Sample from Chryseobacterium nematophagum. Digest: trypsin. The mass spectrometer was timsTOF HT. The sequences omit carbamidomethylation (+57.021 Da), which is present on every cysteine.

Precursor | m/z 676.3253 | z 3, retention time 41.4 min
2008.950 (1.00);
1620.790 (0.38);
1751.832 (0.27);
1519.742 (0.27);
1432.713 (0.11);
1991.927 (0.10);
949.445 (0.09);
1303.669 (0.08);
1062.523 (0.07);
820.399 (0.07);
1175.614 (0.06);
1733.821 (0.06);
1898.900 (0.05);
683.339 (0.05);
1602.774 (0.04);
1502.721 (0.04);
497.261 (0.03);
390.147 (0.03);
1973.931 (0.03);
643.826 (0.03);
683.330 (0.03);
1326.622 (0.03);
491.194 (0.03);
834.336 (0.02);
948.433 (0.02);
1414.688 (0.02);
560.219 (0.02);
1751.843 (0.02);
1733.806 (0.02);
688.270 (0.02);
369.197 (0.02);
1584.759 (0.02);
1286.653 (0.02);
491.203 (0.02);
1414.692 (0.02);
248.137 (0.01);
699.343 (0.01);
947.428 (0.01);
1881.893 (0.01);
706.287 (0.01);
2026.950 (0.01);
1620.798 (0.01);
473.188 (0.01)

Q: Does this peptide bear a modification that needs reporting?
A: No, none to report.

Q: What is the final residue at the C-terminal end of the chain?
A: Arginine (R).

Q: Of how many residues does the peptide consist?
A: The peptide is 16 residues long.

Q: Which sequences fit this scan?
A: QFMTSEQLLEHWQGHR (prob. 0.99)

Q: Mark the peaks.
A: 248.137 a2; 369.197 y3; 390.147 b3-NH3; 491.194 b4-NH3; 497.261 y4; 643.826 y10-NH3++; 683.339 y5; 706.287 b6-H2O; 820.399 y6; 947.428 b8-H2O; 949.445 y7; 1062.523 y8; 1175.614 y9; 1286.653 y10-NH3; 1303.669 y10; 1326.622 b11-H2O; 1414.692 y11-H2O; 1432.713 y11; 1502.721 y12-NH3; 1519.742 y12; 1602.774 y13-H2O; 1620.790 y13; 1733.821 y14-H2O; 1751.832 y14; 1898.900 y15; 2026.950 prec

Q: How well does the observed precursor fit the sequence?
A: The theoretical m/z is 676.3233, which gives an error of +3.0 ppm.

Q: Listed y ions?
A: y3, y4, y5, y6, y7, y8, y9, y10, y11, y12, y13, y14 and y15.